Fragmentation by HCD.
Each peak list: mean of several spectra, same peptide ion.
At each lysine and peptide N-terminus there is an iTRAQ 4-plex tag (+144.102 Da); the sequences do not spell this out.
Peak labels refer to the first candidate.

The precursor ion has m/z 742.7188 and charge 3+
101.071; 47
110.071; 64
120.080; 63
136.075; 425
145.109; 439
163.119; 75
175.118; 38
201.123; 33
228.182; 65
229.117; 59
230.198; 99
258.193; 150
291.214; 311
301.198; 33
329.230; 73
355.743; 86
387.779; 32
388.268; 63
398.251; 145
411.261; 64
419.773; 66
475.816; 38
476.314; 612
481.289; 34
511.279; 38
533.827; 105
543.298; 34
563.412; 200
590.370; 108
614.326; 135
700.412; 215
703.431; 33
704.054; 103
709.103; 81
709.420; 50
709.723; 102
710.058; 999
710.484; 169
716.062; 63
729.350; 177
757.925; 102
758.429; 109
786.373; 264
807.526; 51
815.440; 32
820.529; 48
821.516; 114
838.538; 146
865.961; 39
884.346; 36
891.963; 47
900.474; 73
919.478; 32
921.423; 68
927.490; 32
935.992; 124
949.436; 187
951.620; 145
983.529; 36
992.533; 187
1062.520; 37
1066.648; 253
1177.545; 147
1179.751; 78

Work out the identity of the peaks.
291.214  y1
563.412  y2
710.484  y3
355.743  y3^2+
838.538  y4
419.773  y4^2+
951.620  y5
476.314  y5^2+
1066.648  y6
533.827  y6^2+
590.370  y7^2+
700.412  y9^2+
757.925  y10^2+
815.440  y11^2+
865.961  y12^2+
258.193  b1
329.230  b2
884.346  b7
820.529  y4-18
821.516  y4-17
411.261  y4-17^2+
900.474  y13-98^2+
935.992  y14-98^2+
398.251  b3-98
614.326  b5-98
729.350  b6-98
786.373  b7-98
1062.520  b9-98
1177.545  b10-98
919.478  b14-98^2+
230.198  a1
710.058  p-98^3+
201.123  int(ID-28)
229.117  int(ID)
101.071  imm(Q)
120.080  imm(F)
136.075  imm(Y)
145.109  cleaved tag
758.429  y10^2+ 13C

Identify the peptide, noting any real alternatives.
LAS(ph)TDDGYIDLQFKK (95%)

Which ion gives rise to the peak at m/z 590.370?
Peak at m/z 590.370, assigned y7^2+: the last 7 residues (IDLQFKK), charge 2+.